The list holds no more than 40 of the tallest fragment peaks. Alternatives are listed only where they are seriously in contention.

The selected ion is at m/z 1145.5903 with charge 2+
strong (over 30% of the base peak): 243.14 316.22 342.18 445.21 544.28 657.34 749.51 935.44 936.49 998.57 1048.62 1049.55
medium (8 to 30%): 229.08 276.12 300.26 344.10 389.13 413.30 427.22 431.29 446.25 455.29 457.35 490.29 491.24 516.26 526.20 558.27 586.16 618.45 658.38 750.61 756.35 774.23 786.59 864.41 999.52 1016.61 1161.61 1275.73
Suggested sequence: SDIEVIETELILADMQTLEK, 99%
Elemental formula: C99H168N22O37S; Precursor mass error: -0.0 ppm; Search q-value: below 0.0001; Protein: Ribosome-binding ATPase YchF (ychF, A0R2T0); Measured neutral mass: 2289.166 Da
Peak assignments:
- y2, 276.12
- b3, 316.22
- y3, 389.13
- b4-H2O, 427.22
- b4, 445.21
- b4 isotope, 446.25
- y4, 490.29
- a5, 516.26
- b5-H2O, 526.20
- b5, 544.28
- y5, 618.45
- b6, 657.34
- b6 isotope, 658.38
- y6, 749.51
- y6 isotope, 750.61
- b7, 786.59
- y7, 864.41
- y8, 935.44
- b9-H2O, 998.57
- b9-H2O isotope, 999.52
- b9, 1016.61
- y9, 1048.62
- y9 isotope, 1049.55
- y10, 1161.61

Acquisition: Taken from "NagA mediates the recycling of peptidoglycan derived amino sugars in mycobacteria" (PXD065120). Species sampled: Mycolicibacterium smegmatis. Enzymatic digestion was performed using trypsin. MS used: Orbitrap Fusion. The fragment scans are low resolution (about ±0.5 m/z).